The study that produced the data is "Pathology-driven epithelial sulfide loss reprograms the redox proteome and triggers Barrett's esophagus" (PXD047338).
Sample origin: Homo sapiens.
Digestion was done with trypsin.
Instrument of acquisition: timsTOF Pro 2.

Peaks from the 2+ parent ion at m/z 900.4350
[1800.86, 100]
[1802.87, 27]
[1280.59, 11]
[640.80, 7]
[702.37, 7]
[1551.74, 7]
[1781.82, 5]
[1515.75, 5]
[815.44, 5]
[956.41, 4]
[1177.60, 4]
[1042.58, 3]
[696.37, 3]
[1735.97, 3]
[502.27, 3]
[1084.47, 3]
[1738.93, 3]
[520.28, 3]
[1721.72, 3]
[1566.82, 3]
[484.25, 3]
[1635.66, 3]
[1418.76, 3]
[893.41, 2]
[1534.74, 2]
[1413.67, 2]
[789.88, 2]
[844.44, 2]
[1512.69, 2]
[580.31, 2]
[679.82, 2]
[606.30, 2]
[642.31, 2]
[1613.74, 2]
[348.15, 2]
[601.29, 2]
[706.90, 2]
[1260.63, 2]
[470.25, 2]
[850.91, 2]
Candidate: TFIGTPVQATNM[+15.9949]NDFK (prob. 0.80)
Ions assigned: 1280.59 (y11), 640.80 (y11^2+), 1551.74 (y14), 956.41 (y8), 502.27 (b5-H2O), 1084.47 (y9), 520.28 (b5), 1534.74 (y14-NH3), 844.44 (b8)